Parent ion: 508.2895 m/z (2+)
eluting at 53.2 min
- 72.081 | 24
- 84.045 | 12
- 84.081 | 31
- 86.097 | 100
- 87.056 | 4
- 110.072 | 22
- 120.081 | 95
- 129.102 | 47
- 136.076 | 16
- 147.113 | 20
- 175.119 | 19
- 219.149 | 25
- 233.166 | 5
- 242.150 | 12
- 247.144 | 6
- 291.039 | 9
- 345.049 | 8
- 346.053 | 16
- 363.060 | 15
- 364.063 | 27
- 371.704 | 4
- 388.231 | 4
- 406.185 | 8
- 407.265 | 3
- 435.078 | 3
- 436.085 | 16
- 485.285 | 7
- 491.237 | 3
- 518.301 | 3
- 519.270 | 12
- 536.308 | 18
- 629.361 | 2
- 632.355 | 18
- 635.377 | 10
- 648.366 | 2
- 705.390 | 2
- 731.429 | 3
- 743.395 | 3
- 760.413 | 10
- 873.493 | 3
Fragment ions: y1 (175.119), y3 (406.185), y4 (519.270), y5 (632.355), y6 (760.413), y7 (873.493), y6-NH3 (743.395), imm. Q-NH3 (84.045), imm. L/I (86.097)
Shortlist:
#1 AALQLLCQR (99%)
Mods: none | Theoretical neutral mass: 1014.5644 Da | Share of listed intensity explained: 29% | Cleavages seen: 6 of 8 | Source protein: Dead end protein homolog 1 (Dnd1, Q6VY05) | Location: 257-265 | Species: Mus musculus

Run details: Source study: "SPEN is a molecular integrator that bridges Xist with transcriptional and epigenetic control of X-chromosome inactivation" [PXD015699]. Sample organism: Mus musculus. Experimental condition: material: nuclear extract; extract: GFP-trap immunoprecipitate. Peptides were produced with trypsin as the protease. Fragmentation: HCD; instrument: Q Exactive HF-X.